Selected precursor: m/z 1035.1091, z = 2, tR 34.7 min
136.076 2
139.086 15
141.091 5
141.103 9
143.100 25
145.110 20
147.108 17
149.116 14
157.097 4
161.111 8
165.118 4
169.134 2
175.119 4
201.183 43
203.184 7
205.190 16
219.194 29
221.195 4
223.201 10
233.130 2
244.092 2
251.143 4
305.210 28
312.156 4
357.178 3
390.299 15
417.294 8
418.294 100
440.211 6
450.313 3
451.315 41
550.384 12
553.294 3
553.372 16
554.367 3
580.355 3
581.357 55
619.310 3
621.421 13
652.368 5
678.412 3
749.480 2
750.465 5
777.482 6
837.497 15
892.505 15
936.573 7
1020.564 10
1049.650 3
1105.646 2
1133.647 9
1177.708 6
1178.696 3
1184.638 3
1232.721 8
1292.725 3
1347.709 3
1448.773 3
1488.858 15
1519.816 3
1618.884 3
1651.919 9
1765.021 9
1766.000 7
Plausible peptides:
  (+304.21)-IYPVDQLVSEAVK(+304.21) 99%
PTMs: an iTRAQ 8-plex tag on the N-terminus and an iTRAQ 8-plex tag on K13
Theoretical neutral mass: 2068.2030 Da
Intensity explained: 61%
Bonds covered: 12 of 12
Species: Acanthochromis polyacanthus
Fragment matches:
136.08	imm(Y)
244.09	DQ internal
305.21	intact tag
312.16	PVD internal
357.18	DQL internal
390.30	a1
418.29	b1
440.21	PVDQ internal
451.32	y1
550.38	y2
553.29	PVDQL internal
553.37	a2
580.36	y8-18^2
581.36	b2
621.42	y3
652.37	PVDQLV internal
678.41	b3
749.48	a4
750.47	y4
777.48	b4
837.50	y5
892.51	b5
936.57	y6
1020.56	b6
1049.65	y7
1105.65	a7
1133.65	b7
1177.71	y8
1232.72	b8
1292.73	y9
1448.77	b10
1488.86	y11
1519.82	b11
1618.88	b12
1651.92	y12

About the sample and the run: The sample comes from Acanthochromis polyacanthus. Recorded for this sample: material: whole brain; time: juvenile, 5 weeks old; extract: protein, tryptic peptides, SCX fractionated; mixed channels: control and elevated CO2 (short-term, long-term, inter-generational) for sensitive and tolerant parental phenotypes. Digest: trypsin. Mass spectrometer used: Q Exactive HF.